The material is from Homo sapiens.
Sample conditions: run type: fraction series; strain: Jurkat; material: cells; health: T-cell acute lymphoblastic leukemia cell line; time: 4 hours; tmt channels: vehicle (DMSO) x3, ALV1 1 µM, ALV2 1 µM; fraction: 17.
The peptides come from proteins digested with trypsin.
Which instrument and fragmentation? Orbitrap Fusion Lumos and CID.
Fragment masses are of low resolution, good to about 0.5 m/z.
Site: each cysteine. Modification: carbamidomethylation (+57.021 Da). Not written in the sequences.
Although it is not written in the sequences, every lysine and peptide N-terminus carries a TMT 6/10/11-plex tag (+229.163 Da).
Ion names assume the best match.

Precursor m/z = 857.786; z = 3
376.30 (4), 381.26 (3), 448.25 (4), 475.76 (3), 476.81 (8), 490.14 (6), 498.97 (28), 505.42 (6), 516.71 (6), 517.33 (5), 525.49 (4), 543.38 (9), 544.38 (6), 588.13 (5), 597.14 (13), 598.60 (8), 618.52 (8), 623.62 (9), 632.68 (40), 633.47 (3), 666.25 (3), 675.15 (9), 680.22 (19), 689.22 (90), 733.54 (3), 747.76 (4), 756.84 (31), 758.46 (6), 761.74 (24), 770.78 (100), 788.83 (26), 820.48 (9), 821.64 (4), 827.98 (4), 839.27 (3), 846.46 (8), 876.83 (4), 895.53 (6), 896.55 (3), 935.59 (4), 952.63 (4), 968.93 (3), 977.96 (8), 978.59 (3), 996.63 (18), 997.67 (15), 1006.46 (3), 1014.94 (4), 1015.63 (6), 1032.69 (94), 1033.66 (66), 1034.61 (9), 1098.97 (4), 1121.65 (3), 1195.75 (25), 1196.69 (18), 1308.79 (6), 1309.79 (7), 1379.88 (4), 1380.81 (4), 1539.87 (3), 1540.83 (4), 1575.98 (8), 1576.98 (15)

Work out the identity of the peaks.
770.78,b12++
1032.69,y7
689.22,b11++
1033.66,y7 M+1
632.68,b10++
498.97,b7++
788.83,y12++
1195.75,y8
761.74,b12-H2O++
680.22,b11-H2O++
1196.69,y8 M+1
996.63,b7
597.14,b9++
543.38,b3
623.62,b10-H2O++
820.48,y5
598.60,y8++
1575.98,y12
618.52,y3
1308.79,y9
758.46,b5
895.53,b6
505.42,y2
935.59,y6
1379.88,y10
1380.81,y10 M+1
821.64,y5 M+1
525.49,b3-H2O
376.30,y1
839.27,y13++
978.59,b7-H2O
1539.87,b12
896.55,b6 M+1
733.54,y4

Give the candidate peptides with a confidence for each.
1) TPDTNHTPVALYPDSDLEK	confident

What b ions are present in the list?
b3, b5, b6, b7, b9, b10, b11 and b12.

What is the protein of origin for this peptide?
NF-kappa-B inhibitor beta (NFKBIB, Q15653), residues 169 to 187.